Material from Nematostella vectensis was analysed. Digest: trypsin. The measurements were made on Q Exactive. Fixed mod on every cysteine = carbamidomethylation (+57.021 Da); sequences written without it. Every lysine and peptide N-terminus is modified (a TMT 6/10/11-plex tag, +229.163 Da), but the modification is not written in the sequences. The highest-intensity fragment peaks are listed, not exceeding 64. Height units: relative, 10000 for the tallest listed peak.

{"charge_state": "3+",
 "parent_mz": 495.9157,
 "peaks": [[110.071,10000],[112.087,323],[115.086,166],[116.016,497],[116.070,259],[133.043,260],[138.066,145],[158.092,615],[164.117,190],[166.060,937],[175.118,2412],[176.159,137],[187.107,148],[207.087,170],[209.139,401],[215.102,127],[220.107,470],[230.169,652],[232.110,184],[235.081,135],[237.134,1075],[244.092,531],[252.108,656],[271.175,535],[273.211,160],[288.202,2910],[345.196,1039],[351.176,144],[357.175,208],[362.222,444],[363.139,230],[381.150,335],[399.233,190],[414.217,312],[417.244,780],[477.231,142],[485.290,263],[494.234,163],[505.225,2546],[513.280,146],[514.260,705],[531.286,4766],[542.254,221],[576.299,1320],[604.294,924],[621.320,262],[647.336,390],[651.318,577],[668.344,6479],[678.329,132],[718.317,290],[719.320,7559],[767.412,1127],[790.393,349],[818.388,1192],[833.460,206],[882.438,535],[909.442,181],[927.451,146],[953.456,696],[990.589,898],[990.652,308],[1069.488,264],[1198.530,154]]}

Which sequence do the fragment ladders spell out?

The precursor ion (m/z 495.9157, charge 3+) has a neutral mass of 1484.725 Da.

y series, C-terminal residue first, counted from water plus a proton (19.018):
y1 175.118: +156.100 = R
y2 288.202: +113.084 = L/I
y3 417.244: +129.042 = E
y4 531.286: +114.042 = N
y5 668.344: +137.058 = H
y6 767.412: +99.068 = V
y7 882.438: +115.026 = D
From: last y ion; to: whole peptide (MH+); difference: 603.29 = unidentified residues

b series | from N-terminus | start H+ (1.007):
b1 345.196: +344.189 = D with the terminal +229.16
b2 505.225: +160.029 = C(+57.02)
b3 604.294: +99.069 = V
b4 719.320: +115.026 = D
b5 818.388: +99.068 = V
b7 1069.488: +251.100 = a gap that may be H + N (this step gives no order)
b8 1198.530: +129.042 = E
Mass difference, last b ion to MH+ minus H2O: 269.19 = a gap that may be L/I + R (this step gives no order)

Peptide match DCVDVHNELR; calc. mass 1484.724 Da. The ladders do not distinguish L from I.

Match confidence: 0.99
Interpreted peaks:
175.12 y1 +R
288.20 y2 +L
417.24 y3 +E
531.29 y4 +N
668.34 y5 +H
767.41 y6 +V
882.44 y7 +D
345.20 b1 +D
505.23 b2 +C
604.29 b3 +V
719.32 b4 +D
818.39 b5 +V
1069.49 b7 +HN
1198.53 b8 +E
158.09 y1-17
271.18 y2-17
399.23 y3-18
513.28 y4-18
514.26 y4-17
651.32 y5-17
477.23 a2
576.30 a3
790.39 a5
187.11 int. VD-28
209.14 int. VH-28
215.10 int. VD
237.13 int. VH
244.09 int. NE
252.11 int. HN
351.18 int. VHN
357.18 int. NEL
363.14 int. HNE-18
381.15 int. HNE
494.23 int. HNEL
110.07 immonium H
112.09 immonium R-17
133.04 immonium C(cam)
230.17 intact tag